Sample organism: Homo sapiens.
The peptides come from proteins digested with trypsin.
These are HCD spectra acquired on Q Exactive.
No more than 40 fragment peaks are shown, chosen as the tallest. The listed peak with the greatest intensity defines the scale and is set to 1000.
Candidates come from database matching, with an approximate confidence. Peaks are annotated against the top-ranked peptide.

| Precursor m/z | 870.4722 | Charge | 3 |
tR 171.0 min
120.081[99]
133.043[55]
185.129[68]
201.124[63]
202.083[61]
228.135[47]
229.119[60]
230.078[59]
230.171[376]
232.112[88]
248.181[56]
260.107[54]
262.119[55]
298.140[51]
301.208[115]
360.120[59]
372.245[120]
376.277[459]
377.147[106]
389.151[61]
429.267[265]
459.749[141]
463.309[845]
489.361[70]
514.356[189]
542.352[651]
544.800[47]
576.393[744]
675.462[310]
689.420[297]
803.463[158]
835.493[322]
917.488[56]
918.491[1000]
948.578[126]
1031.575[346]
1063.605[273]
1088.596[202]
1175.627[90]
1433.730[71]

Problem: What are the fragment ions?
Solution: y1 at 376.277, y2 at 463.309, y3 at 576.393, y4 at 675.462, y5 at 835.493, y6 at 948.578, y7 at 1063.605, b1 at 301.208, b2 at 372.245, b3 at 429.267, b4 at 542.352, b5 at 689.420, b6 at 803.463, b7 at 918.491, b8 at 1031.575, b9 at 1088.596, b10 at 1175.627, b13 at 1433.730, a4 at 514.356, internal-IS at 201.124, internal-SN at 202.083, internal-NI at 228.135, internal-DL at 229.119, internal-ND at 230.078, internal-C(+57.02)V-CO at 232.112, internal-C(+57.02)V at 260.107, internal-FN at 262.119, internal-FND at 377.147, internal-DLC(+57.02) at 389.151, immonium F at 120.081, immonium C(cam) at 133.043, intact tag at 230.171

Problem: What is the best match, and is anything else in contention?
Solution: (+229.16)-AAGIFNDLGSGSNIDLC(+57.02)VISK(+229.16), probability 99%

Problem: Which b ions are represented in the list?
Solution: b1, b2, b3, b4, b5, b6, b7, b8, b9, b10 and b13.

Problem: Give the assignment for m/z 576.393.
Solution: The signal at m/z 576.393 is annotated y3: the last 3 residues (ISK), charge 1+.